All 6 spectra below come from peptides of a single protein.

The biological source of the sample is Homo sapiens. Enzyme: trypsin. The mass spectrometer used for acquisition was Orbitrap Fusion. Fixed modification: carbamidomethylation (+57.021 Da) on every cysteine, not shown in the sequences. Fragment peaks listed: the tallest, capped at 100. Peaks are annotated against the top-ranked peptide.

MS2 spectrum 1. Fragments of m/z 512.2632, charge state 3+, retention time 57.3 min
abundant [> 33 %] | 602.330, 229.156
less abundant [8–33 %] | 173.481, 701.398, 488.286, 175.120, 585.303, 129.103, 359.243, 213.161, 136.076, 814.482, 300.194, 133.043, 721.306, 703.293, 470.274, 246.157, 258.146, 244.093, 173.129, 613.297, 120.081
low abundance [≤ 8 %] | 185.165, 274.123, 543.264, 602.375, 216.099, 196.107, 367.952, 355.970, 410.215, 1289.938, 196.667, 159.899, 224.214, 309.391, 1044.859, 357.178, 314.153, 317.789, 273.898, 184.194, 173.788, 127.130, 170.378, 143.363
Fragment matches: 175.120: y1 +R, 246.157: y2 +A, 359.243: y3 +L, 488.286: y4 +E, 602.330: y5 +N, 701.398: y6 +V, 814.482: y7 +L, 258.146: b2 +EK, 721.306: b6, 470.274: y4-H2O, 585.303: y5-NH3, 543.264: b5-H2O, 703.293: b6-H2O, 185.165: LV-CO internal, 213.161: LV internal, 216.099: NE-CO internal, 244.093: NE internal, 274.123: CL internal, 357.178: NEL internal, 133.043: immonium C(cam)
Ranked matches: {"EKTAMCLVNELAR": "99%"}

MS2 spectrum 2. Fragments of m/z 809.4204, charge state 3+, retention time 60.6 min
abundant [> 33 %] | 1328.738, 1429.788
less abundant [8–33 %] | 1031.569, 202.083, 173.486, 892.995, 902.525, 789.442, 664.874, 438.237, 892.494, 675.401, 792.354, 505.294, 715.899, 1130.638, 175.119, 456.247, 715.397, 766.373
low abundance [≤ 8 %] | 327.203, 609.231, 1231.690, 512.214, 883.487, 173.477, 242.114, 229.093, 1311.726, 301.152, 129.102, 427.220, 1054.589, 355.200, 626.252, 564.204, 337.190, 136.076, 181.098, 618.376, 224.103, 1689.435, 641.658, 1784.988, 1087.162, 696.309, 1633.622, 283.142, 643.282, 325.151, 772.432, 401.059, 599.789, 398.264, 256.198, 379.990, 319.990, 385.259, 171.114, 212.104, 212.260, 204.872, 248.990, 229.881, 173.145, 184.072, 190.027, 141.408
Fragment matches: 175.119: y1 +R, 505.294: y4 +AMK, 618.376: y5 +L, 675.401: y6 +G, 789.442: y7 +N, 902.525: y8 +L, 1031.569: y9 +E, 1130.638: y10 +V, 1231.690: y11 +T, 1328.738: y12 +P, 664.874: y12++, 1429.788: y13 +T, 715.397: y13++, 892.494: y17++, 202.083: b2 +SN, 301.152: b3 +V, 643.282: b6 +NNN, 883.487: y17-H2O++, 184.072: b2-H2O, 283.142: b3-H2O, 512.214: b5-NH3, 626.252: b6-NH3, 171.114: GL internal, 212.104: NP internal, 224.103: PGS-H2O internal, 229.093: NN internal, 242.114: PGS internal, 355.200: PGSI internal, 427.220: PTVE internal, 456.247: VELN internal, 715.899: y13++ isotope, 892.995: y17++ isotope
Ranked matches: {"SNVNNNPGSITPTVELNGLAMKR": "99%"}

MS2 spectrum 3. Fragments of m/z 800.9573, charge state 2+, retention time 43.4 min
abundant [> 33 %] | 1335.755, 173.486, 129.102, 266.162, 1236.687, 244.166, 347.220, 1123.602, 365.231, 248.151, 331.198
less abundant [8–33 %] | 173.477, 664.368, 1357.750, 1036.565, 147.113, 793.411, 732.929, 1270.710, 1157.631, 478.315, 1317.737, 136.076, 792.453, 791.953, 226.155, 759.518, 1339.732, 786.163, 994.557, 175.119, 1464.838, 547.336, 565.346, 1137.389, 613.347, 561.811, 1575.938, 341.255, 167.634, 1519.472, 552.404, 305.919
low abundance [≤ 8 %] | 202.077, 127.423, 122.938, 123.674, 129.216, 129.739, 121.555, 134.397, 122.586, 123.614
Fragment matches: 147.113: y1 +K, 244.166: y2 +P, 331.198: y3 +S, 664.368: y6 +GYL, 1036.565: y10, 1123.602: y11 +S, 1236.687: y12 +I, 1335.755: y13 +V, 266.162: b2 +HK, 365.231: b3 +V, 478.315: b4 +I, 565.346: b5 +S, 1157.631: b11, 1270.710: b12 +L, 1357.750: b13 +S, 129.102: y1-H2O, 226.155: y2-H2O, 1317.737: y13-H2O, 248.151: b2-H2O, 347.220: b3-H2O, 547.336: b5-H2O, 1339.732: b13-H2O, 791.953: precursor-H2O++, 792.453: precursor-NH3++, 341.255: KVI internal, 136.076: immonium Y
Ranked matches: {"HKVISGTTLGYLSPK": "99%"}

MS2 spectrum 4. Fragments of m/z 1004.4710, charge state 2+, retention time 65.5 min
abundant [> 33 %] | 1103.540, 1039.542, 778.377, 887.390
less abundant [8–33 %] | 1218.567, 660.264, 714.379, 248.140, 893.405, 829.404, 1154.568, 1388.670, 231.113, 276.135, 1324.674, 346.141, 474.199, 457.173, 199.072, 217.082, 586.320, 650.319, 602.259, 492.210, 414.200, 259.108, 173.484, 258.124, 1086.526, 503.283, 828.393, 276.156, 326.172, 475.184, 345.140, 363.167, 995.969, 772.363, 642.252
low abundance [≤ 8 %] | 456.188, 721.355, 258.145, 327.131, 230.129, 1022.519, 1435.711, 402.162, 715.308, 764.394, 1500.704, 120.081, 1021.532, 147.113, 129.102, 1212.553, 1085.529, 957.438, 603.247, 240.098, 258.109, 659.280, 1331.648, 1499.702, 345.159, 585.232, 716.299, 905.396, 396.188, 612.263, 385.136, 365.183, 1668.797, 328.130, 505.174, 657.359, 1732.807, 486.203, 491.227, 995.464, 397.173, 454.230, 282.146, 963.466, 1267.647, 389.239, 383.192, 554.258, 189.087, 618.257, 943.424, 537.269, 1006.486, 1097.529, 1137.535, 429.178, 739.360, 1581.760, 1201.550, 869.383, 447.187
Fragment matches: 147.113: y1 +K, 276.156: y2 +E, 389.239: y3 +I, 503.283: y4 +N, 650.319: y5 +M[Oxidation], 721.355: y6 +A, 778.377: y7 +G, 893.405: y8 +D, 1006.486: y9 +I, 1103.540: y10 +P, 1218.567: y11 +D, 1331.648: y12 +L, 1388.670: y13 +G, 276.135: b2 +QF, 363.167: b3 +S, 492.210: b4 +E, 905.396: b8, 129.102: y1-H2O, 258.145: y2-H2O, 586.320: y5-CH4SO, 657.359: y6-CH4SO, 714.379: y7-CH4SO, 829.404: y8-CH4SO, 1039.542: y10-CH4SO, 1085.529: y10-H2O, 1154.568: y11-CH4SO, 1201.550: y11-NH3, 1267.647: y12-CH4SO, 1324.674: y13-CH4SO, 1499.702: y14-NH3, 258.124: b2-H2O, 259.108: b2-NH3, 345.159: b3-H2O, 346.141: b3-NH3, 474.199: b4-H2O, 475.184: b4-NH3, 602.259: b5-H2O, 603.247: b5-NH3, 659.280: b6-H2O, 660.264: b6-NH3, 772.363: b7-H2O, 887.390: b8-H2O, 1097.529: b10-H2O, 1212.553: b11-H2O, 1668.797: b16-CH4SO, 248.140: a2, 995.464: precursor-H2O++, 189.087: SE-CO internal, 199.072: SE-H2O internal, 217.082: SE internal, 240.098: EQ-H2O internal, 258.109: EQ internal, 326.172: LDP internal, 327.131: SEQ-H2O internal, 345.140: SEQ internal, 383.192: GLDP internal, 402.162: SEQG internal, 414.200: QGLD internal, 454.230: PIDGA internal, 120.081: immonium F, 995.969: precursor-H2O++ isotope, 1500.704: y14-NH3 isotope
Ranked matches: {"QFSEQGLDPIDGAM[Oxidation]NIEK": "99%"}

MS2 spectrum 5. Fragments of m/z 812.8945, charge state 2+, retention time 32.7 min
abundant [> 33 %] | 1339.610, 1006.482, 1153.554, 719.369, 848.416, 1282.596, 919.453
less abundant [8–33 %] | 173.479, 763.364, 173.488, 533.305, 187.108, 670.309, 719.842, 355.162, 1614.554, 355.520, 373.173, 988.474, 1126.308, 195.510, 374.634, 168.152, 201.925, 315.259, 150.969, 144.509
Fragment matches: 533.305: y5, 719.369: y7 +GE, 848.416: y8 +E, 919.453: y9 +A, 1006.482: y10 +S, 1153.554: y11 +F, 1282.596: y12 +E, 1339.610: y13 +G, 670.309: y13++, 719.842: y14++ +V, 763.364: y15++ +S, 187.108: b2 +VS, 988.474: y10-H2O, 373.173: SVGE internal
Ranked matches: {"VSVGEFSAEGEGNSKK": "99%"}

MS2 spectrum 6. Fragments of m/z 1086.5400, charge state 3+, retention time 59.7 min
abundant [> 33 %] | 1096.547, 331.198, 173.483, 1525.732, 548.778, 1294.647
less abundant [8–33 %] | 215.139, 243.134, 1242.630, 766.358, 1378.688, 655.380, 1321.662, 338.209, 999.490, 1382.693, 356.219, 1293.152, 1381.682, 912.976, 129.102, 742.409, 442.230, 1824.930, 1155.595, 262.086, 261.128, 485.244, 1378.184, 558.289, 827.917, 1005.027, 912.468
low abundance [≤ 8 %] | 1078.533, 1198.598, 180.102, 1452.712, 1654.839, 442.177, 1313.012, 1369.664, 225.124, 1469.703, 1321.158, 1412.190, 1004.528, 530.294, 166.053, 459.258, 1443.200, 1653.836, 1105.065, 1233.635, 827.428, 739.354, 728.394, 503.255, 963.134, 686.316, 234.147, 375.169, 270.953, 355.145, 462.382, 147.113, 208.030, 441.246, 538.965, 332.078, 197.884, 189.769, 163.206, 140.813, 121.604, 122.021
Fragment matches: 147.113: y1 +K, 234.147: y2 +S, 331.198: y3 +P, 459.258: y4 +Q, 655.380: y6 +PV, 742.409: y7 +S, 999.490: y9 +PC, 1096.547: y10 +P, 548.778: y10++, 1294.647: y12 +PT, 1381.682: y13 +S, 1525.732: y15 +GS, 1653.836: y16 +K, 912.468: y18++ +GL, 1004.528: y20++ +AI, 1321.158: y27++, 1378.184: y28++ +N, 243.134: b2 +EL, 356.219: b3 +L, 503.255: b4 +M[Oxidation], 129.102: y1-H2O, 441.246: y4-H2O, 442.230: y4-NH3, 1078.533: y10-H2O, 1369.664: y28-NH3++, 1443.200: y29-NH3++, 225.124: b2-H2O, 338.209: b3-H2O, 485.244: b4-H2O, 215.139: a2, 261.128: LM[Oxidation] internal, 262.086: M[Oxidation]N internal, 355.145: PPC internal, 375.169: LM[Oxidation]N internal, 442.177: PPCS internal, 912.976: y18++ isotope, 1005.027: y20++ isotope, 1378.688: y28++ isotope, 1382.693: y13 isotope, 1654.839: y16 isotope
Ranked matches: {"ELLM[Oxidation]NGTSSTAEAIGLKGSSPTPPCSPVQPSK": "99%"}

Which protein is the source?
Double-stranded RNA-binding protein Staufen homolog 2 (STAU2, Q9NUL3).

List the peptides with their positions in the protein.
EKTAMCLVNELAR (6-18), SNVNNNPGSITPTVELNGLAMKR (85-107), VSVGEFSAEGEGNSKK (243-258), HKVISGTTLGYLSPK (428-442), ELLMNGTSSTAEAIGLKGSSPTPPCSPVQPSK (467-498), QFSEQGLDPIDGAMNIEK (518-535).

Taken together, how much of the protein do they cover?
Sequence coverage is 21% (117 of 570 residues).